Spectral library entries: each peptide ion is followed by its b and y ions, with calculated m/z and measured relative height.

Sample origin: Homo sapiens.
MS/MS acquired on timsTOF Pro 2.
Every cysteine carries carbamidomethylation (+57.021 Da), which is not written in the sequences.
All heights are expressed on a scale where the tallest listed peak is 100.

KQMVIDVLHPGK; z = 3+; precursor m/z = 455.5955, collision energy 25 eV
257.161	100	b2+
301.187	98	y3+
388.201	83	b3+
438.246	80	y4+
439.758	87	y8++
487.270	98	b4+
551.330	67	y5+
600.354	97	b5+
609.837	61	b11++
650.398	36	y6+
715.381	45	b6+
765.425	16	y7+
814.449	52	b7+
878.509	29	y8+
927.533	15	b8+
977.578	43	y9+
1108.618	23	y10+

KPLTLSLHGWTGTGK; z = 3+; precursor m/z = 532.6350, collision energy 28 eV
305.182	40	y3+
362.203	32	y4+
422.209	43	y8++
440.287	8	b4+
445.777	53	b8++
463.251	27	y5+
522.267	71	y10++
578.809	37	y11++
629.333	33	y12++
640.403	30	b6+
649.330	26	y6+
685.875	30	y13++
706.352	45	y7+
725.396	67	b14++
734.401	100	y14++
753.487	40	b7+
843.411	39	y8+
1043.527	23	y10+
1156.611	17	y11+
1257.659	15	y12+

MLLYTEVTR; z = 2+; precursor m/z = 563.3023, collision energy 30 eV
245.132	29	b2+
358.216	56	b3+
375.235	28	y3+
504.278	22	y4+
605.325	47	y5+
622.327	22	b5+
768.389	97	y6+
881.473	100	y7+
994.557	25	y8+

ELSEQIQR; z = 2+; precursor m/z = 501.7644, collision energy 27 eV
243.134	36	b2+
303.178	47	y2+
330.166	34	b3+
416.262	76	y3+
459.209	53	b4+
544.320	61	y4+
673.363	55	y5+
700.351	12	b6+
760.395	100	y6+
873.479	39	y7+

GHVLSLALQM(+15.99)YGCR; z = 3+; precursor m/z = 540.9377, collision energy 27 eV
168.078	4	y2++
294.156	53	b3+
335.150	46	y2+
339.700	46	b7++
351.639	56	y5++
392.171	45	y3+
396.242	44	b8++
407.240	100	b4+
415.668	79	y6++
460.272	64	b9++
472.210	16	y7++
494.272	51	b5+
555.234	58	y4+
607.356	49	b6+
664.328	20	y11++
678.393	95	b7+
702.270	85	y5+
791.477	30	b8+
830.328	60	y6+
919.536	33	b9+
943.412	30	y7+
1066.571	11	b10+
1327.650	34	y11+

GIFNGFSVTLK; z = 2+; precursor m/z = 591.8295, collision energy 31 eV
260.197	23	y2+
361.245	43	y3+
460.313	24	y4+
489.246	8	b5+
547.345	47	y5+
636.314	20	b6+
694.413	26	y6+
751.435	84	y7+
865.478	100	y8+
1012.546	52	y9+

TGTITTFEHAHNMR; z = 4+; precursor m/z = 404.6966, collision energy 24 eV
306.159	30	y2+
383.182	92	y6++
420.202	42	y3+
447.704	100	y7++
571.762	58	y9++
622.285	51	y10++
628.298	44	y5+
678.828	21	y11++
765.357	25	y6+
894.400	44	y7+
1041.468	30	y8+